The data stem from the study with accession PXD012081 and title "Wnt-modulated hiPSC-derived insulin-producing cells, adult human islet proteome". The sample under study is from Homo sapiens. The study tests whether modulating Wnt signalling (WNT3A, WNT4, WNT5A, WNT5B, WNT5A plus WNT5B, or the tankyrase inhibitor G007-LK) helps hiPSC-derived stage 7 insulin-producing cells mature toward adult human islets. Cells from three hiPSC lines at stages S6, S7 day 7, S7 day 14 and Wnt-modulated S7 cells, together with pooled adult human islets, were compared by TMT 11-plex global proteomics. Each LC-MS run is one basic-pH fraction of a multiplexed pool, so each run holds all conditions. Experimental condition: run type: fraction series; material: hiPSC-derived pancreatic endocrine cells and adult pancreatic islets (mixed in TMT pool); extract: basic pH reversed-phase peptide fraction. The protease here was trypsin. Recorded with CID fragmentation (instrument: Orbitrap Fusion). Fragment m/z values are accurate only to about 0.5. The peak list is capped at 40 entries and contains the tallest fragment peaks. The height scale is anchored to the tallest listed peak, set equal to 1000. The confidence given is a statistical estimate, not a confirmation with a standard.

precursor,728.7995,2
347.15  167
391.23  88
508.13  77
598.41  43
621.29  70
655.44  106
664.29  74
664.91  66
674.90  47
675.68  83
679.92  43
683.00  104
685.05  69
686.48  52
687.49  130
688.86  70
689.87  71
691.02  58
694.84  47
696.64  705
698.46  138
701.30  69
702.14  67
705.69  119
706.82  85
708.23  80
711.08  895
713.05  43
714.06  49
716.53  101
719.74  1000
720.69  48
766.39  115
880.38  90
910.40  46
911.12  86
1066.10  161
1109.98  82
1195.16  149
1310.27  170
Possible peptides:
#1 (+229.16)-YDEEGGGEEDQ 99%
Mods: a TMT 6/10/11-plex tag on the N-terminus
Formula: C56[13C]4H86N13[15N]O28
Order not fixed by the main ion series: Y1-D2, G7-E8
Fragment matches:
mz,ion
391.23,y3
508.13,b2
719.74,precursor-H2O++
766.39,b4
880.38,b6
1066.10,b8
1195.16,b9
1310.27,b10